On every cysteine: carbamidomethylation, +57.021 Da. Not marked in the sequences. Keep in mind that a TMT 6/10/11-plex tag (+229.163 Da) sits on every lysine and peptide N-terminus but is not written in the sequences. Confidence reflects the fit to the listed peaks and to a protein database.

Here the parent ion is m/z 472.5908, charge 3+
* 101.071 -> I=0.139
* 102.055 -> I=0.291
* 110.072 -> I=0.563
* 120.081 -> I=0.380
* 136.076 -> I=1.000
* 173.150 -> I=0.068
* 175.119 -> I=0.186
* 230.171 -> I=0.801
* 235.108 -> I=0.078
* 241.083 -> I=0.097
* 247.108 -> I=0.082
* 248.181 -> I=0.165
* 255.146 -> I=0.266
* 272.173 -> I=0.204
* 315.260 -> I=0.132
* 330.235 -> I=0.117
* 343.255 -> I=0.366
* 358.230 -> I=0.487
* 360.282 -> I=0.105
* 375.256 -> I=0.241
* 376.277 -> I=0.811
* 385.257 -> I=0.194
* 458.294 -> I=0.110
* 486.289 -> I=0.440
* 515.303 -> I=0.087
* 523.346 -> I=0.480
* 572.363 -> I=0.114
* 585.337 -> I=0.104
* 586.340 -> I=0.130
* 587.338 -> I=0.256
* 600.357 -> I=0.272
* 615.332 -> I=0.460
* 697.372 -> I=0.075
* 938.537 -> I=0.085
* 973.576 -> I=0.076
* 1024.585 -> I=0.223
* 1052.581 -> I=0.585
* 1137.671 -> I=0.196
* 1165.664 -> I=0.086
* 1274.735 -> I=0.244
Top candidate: QQEYDFK, probability 98%
Modified residues: only the fixed ones
Elemental formula: C59[13C]8H100N12[15N]2O19
Error: +0.5 ppm
Cleavages seen: 5 of 6
Protein match: Lamin-B2 (LMNB2, Q03252)
Protein positions: 249-255
Protein's organism: Homo sapiens
Order taken from the database: Y4-D5
Fragment ions:
101.071	Q immonium
102.055	E immonium
120.081	F immonium
136.076	Y immonium
230.171	tag ion
330.235	a1
358.230	b1
376.277	y1
458.294	a2
486.289	b2
523.346	y2
587.338	a3
615.332	b3

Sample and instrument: Organism: Homo sapiens. Recorded for this sample: strain: iPSC line with NKX2-1 GFP and SFTPC tdTomato reporters; material: iPSC-derived alveolar epithelial type 2 cells; genotype: doxycycline-inducible KRAS G12D in AAVS1; extract: whole proteome; tmt mix: doxycycline vs vehicle. Digestion protease: trypsin. The spectra were recorded on Q Exactive HF-X. Fragment peaks have been charge-reduced to 1+ wherever their charge could be determined.